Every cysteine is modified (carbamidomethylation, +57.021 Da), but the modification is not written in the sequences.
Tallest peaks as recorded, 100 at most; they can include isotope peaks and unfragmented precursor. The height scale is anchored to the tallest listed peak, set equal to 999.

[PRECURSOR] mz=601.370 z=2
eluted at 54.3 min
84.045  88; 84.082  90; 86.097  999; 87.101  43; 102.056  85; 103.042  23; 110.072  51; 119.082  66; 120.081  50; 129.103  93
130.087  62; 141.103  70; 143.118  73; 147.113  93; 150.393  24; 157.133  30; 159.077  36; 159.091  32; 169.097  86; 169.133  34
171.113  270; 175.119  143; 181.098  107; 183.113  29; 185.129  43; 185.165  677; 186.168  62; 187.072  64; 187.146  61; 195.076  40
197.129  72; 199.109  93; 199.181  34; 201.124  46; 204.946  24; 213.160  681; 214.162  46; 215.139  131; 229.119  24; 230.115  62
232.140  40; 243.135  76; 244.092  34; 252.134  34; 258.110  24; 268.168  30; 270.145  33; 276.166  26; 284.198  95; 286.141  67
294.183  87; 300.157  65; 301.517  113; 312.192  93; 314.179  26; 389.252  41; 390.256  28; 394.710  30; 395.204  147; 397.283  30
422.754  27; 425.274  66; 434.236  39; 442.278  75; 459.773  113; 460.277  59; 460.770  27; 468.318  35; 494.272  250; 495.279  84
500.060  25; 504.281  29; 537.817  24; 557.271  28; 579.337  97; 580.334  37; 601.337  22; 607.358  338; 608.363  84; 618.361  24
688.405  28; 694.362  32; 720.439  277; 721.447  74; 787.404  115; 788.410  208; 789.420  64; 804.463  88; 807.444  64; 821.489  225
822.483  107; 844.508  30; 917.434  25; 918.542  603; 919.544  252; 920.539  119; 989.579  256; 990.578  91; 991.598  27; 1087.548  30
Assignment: VLAPTLLVYGR (very strong)
Chemical formula: C57H96N14O14 | Share of listed intensity explained: 69% | Bonds covered: 9 of 10 | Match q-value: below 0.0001 | Taxon: Streptomyces peucetius | Observed mass: 1200.725 Da | Order taken from the database: V1-L2
Interpreted peaks: 86.10 = imm L/I | 213.16 = b2 | 185.17 = a2 | 918.54 = y8 | 607.36 = y5 | 720.44 = y6 | 171.11 = int(PT-CO) | 989.58 = y9 | 919.54 = y8+i | 494.27 = y4 | 821.49 = y7 | 395.20 = y3 | 175.12 = y1 | 215.14 = int(TL) | 459.77 = y8^2 | 181.10 = int(PT-H2O) | 284.20 = b3 | 312.19 = int(PTL) | 199.11 = int(PT) | 990.58 = y9+i | 804.46 = y7-NH3 | 294.18 = int(PTL-H2O) | 169.10 = int(AP) | 608.36 = y5+i | 495.28 = y4+i | 721.45 = y6+i | 197.13 = int(TL-H2O) | 141.10 = int(AP-CO) | 425.27 = int(PTLL) | 186.17 = a2+i | 187.15 = int(TL-CO) | 460.28 = y8^2+i | 214.16 = b2+i | 185.13 = int(LA) | 87.10 = imm L/I+i | 232.14 = y2 | 252.13 = int(APT-H2O) | 270.15 = int(APT) | 157.13 = int(LA-CO)

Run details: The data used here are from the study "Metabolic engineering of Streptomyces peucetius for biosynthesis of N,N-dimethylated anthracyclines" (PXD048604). Sample origin: Streptomyces peucetius subsp. caesius. Proteins were cut into peptides with trypsin. Peptides were fragmented with HCD and the spectra were recorded on Q Exactive HF.